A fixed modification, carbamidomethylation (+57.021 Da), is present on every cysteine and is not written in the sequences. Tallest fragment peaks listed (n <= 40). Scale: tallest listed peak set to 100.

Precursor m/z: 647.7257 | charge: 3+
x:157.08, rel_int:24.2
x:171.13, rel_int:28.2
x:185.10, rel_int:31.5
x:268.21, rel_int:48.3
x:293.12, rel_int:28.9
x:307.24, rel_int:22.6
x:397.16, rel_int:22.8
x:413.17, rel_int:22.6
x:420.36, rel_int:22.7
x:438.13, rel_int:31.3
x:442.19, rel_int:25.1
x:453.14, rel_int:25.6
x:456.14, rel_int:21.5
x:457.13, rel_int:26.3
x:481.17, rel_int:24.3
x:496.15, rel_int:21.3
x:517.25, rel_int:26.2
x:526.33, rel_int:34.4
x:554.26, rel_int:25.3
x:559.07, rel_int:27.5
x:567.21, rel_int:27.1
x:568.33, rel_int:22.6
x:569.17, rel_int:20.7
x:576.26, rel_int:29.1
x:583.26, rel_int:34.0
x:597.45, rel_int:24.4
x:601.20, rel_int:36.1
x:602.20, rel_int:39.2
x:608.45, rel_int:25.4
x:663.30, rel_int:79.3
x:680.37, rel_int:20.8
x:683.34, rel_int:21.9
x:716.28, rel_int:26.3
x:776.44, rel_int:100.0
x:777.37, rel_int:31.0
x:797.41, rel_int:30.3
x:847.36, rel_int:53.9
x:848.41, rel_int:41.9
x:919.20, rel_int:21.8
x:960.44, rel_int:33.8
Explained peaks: 576.26 is y5, 663.30 is y6, 776.44 is y7, 847.36 is y8, 960.44 is y9, 481.17 is y9^2, 442.19 is b5, 797.41 is b8, 583.26 is b12^2, 683.34 is b14^2
Shortlist:
* VSVVGIELLAIAISSTQIK (prob. 90%)
PTMs: none; Molecular formula: C88H157N21O27; Theoretical neutral mass: 1940.1558 Da; Error: -0.3 ppm; Share of listed intensity explained: 34%; Backbone bonds with an ion: 7 of 18; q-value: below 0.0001; Protein: Gas vesicle protein GVPa (Tery_2322, Q112N0); Organism: Trichodesmium erythraeum; Residues the ladder does not order: V1-G5, I6-L8, L9-A10, S15-K19

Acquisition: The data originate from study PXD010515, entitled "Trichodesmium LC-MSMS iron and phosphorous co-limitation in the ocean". Species sampled: Trichodesmium erythraeum IMS101. Conditions of this sample: strain: IMS101. The enzyme used for digestion was trypsin. Spectra from Orbitrap Fusion. Low-resolution MS/MS; allow 0.5 m/z on fragment masses.